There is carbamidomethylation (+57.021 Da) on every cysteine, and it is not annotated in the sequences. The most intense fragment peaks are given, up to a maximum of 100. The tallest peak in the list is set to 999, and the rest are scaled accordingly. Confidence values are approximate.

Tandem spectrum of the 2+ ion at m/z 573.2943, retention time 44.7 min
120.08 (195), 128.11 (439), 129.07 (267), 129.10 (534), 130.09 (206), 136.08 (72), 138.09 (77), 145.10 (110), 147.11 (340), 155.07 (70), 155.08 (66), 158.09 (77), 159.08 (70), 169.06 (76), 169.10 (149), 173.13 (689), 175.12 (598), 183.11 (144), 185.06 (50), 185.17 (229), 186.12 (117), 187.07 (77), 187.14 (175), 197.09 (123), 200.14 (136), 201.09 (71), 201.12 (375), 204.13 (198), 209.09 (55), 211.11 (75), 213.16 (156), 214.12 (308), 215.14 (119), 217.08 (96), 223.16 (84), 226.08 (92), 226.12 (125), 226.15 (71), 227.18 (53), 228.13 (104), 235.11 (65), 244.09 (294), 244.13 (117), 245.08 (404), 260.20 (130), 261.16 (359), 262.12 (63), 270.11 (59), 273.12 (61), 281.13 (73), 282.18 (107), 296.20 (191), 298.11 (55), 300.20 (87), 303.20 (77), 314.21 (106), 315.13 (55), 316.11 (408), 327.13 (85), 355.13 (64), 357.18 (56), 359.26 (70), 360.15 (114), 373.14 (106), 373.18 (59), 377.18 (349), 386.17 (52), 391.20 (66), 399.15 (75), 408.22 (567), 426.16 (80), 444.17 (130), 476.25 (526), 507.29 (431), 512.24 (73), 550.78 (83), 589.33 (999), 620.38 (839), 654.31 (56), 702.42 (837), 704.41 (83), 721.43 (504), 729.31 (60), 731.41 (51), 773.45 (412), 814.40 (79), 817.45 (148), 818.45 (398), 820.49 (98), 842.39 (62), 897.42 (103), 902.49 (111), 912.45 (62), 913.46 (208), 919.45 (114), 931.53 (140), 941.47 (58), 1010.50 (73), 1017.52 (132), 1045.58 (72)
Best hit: GADEAILVSDR (0.99)
Mods: none; Molecular formula: C47H80N14O19; Calculated monoisotopic mass: 1144.5724 Da; Precursor error: +1.4 ppm; Matched intensity: 31%; Bond coverage: 8 of 10; Observed mass: 1144.574 Da; Cleavage: one end was not made by the enzyme; Stretches of unproven order: G1-A2, S9-D10
Fragment annotation: 129.07: b2; 158.09: y1-NH3; 175.12: y1; 226.08: b3-H2O; 244.09: b3; 273.12: y2-NH3; 316.11: internal ADE; 355.13: b4-H2O; 360.15: y3-NH3; 373.14: b4; 377.18: y3; 426.16: b5-H2O; 444.17: b5; 476.25: y4; 589.33: y5; 702.42: y6; 773.45: y7; 902.49: y8; 1017.52: y9

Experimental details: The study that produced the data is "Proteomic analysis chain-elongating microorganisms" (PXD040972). Cell pellets lysed by bead beating in TEAB/NaDOC/B-PER, TCA precipitation, reduction, alkylation, trypsin digestion, HLB SPE; nanoLC C18 (EASY-nLC 1200) with Q Exactive Plus Orbitrap, DDA top 10, label-free quantification. Conditions of this sample: organism: Clostridium kluyveri-dominated enrichment culture; material: cell pellet; medium: mineral medium. Digestion: trypsin. The method of fragmentation was HCD.